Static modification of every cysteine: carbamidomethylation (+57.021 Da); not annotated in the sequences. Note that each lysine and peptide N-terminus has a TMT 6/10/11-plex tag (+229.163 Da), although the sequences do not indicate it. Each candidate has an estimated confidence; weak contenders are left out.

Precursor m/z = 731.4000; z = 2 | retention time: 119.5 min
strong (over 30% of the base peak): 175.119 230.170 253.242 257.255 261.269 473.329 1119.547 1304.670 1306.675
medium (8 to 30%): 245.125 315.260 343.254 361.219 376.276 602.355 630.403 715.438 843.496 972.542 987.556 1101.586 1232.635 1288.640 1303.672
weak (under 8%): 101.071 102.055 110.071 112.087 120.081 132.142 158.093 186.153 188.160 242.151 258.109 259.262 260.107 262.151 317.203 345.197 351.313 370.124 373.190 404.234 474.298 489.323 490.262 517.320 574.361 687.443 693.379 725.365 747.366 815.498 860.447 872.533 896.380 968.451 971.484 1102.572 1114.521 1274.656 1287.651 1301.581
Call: IMQLQEEVSR (99%)
Calculated mass: 1460.7860 Da
Backbone bonds with an ion: 9 of 9
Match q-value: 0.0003
Protein: FHA domain-containing protein (MGAL_10B009428, A0A8B6FS94)
Residues: 251-260
Order taken from the database: none
Interpreted peaks: cleaved tag (230.170) | y9 (1119.547) | y1 (175.119) | b3 (602.355) | b4 (715.438) | b1 (343.254) | a1 (315.260) | b7 (1101.586) | b6 (972.542) | b5 (843.496) | y2-NH3 (245.125) | y3 (361.219) | b2 (474.298) | y1-NH3 (158.093) | y4 (490.262) | y7 (860.447) | a3 (574.361) | immonium Q (101.071) | a4 (687.443) | immonium E (102.055) | immonium R-NH3 (112.087) | a5 (815.498) | y2 (262.151) | internal MQL (373.190) | y6 (747.366) | y8-NH3 (971.484)

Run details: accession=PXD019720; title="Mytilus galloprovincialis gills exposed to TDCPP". Taxon: Mytilus galloprovincialis. Experimental condition: run type: fraction series; material: gills; mixed conditions: control, solvent control (acetone) and TDCPP 10 µg/L at 7 and 28 days; extract: high pH reversed-phase peptide fraction; fraction: fraction 4. The protein sample was treated with trypsin for digestion. Source instrument: LTQ Orbitrap Elite.